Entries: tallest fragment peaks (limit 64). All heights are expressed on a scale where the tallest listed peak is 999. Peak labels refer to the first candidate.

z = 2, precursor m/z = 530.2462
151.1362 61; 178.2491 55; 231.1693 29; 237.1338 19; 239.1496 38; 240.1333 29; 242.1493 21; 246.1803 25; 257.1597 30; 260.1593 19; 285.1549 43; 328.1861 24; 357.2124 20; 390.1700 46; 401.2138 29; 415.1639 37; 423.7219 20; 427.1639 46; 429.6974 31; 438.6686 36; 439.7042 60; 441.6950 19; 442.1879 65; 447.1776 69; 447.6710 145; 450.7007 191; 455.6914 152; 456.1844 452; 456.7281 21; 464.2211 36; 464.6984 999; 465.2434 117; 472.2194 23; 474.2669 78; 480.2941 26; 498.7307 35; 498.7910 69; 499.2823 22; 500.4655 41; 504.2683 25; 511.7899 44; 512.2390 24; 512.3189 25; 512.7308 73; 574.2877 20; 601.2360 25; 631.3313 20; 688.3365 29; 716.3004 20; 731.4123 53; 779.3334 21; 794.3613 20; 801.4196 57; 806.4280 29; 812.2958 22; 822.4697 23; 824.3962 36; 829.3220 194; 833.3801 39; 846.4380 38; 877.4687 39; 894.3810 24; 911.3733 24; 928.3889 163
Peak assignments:
| m/z | ion |
|---|---|
| 231.1693 | y2 |
| 574.2877 | y6 |
| 601.2360 | b5 |
| 829.3220 | b8 |
| 415.1639 | b8^2+ |
| 928.3889 | b9 |
| 464.6984 | b9^2+ |
| 328.1861 | y3-NH3 |
| 812.2958 | b8-NH3 |
| 455.6914 | b9-H2O^2+ |
| 456.1844 | b9-NH3^2+ |
Possible peptides: {"FHSNDGGNVL": "99%"}
Mods: none
Precursor mass error: -0.3 ppm
Share of listed intensity explained: 48%
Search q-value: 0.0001
Protein's organism: Homo sapiens
Precursor neutral mass: 1058.478 Da

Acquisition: Material from Homo sapiens was analysed. Sample conditions: material: CD34-enriched hematopoietic progenitor cells from mobilized blood; clinical group: benign (no hematological malignancy); extract: HLA class I peptides (W6/32 immunoaffinity); method: nano-LC-MS/MS, Orbitrap Fusion Lumos, CID, positive. The samples were not digested with a protease. MS2 fragmentation method: CID.